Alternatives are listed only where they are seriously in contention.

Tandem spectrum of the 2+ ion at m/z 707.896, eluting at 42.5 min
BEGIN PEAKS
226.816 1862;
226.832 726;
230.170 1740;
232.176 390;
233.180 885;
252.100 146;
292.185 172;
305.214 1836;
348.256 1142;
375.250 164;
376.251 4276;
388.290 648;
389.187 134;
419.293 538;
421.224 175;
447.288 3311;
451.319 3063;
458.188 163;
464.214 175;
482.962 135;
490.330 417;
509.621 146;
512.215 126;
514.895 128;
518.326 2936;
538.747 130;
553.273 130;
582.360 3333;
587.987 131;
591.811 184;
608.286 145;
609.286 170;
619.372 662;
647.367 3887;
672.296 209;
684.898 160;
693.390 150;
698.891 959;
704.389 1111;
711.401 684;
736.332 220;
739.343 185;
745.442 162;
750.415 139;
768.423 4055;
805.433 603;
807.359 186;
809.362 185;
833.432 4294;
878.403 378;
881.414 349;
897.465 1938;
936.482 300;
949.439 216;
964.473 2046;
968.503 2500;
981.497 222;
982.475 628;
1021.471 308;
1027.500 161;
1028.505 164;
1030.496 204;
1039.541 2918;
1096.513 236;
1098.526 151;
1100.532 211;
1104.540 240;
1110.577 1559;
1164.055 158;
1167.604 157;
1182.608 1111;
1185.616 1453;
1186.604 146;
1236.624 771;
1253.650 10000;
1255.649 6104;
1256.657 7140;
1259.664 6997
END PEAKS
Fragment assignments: y1 = 451.319 | y2 = 582.360 | y3 = 711.401 | y4 = 768.423 | y5 = 897.465 | y6 = 968.503 | y7 = 1039.541 | b1 = 376.251 | b2 = 447.288 | b3 = 518.326 | b4 = 647.367 | b5 = 704.389 | b6 = 833.432 | b7 = 964.473 | y3-H2O = 693.390 | y4-H2O = 750.415 | a1 = 348.256 | a2 = 419.293 | a3 = 490.330 | a4 = 619.372 | a6 = 805.433 | a7 = 936.482 | precursor-H2O++ = 698.891 | cleaved tag = 305.214
Candidate sequences: {"[TMTpro]-AAAEGEMK[TMTpro]": 0.99}
Modifications: a TMTpro tag on the N-terminus and a TMTpro tag on K8 | Cleavages seen: 7 of 7

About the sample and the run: Protease used: trypsin. Which instrument? Orbitrap Fusion Lumos.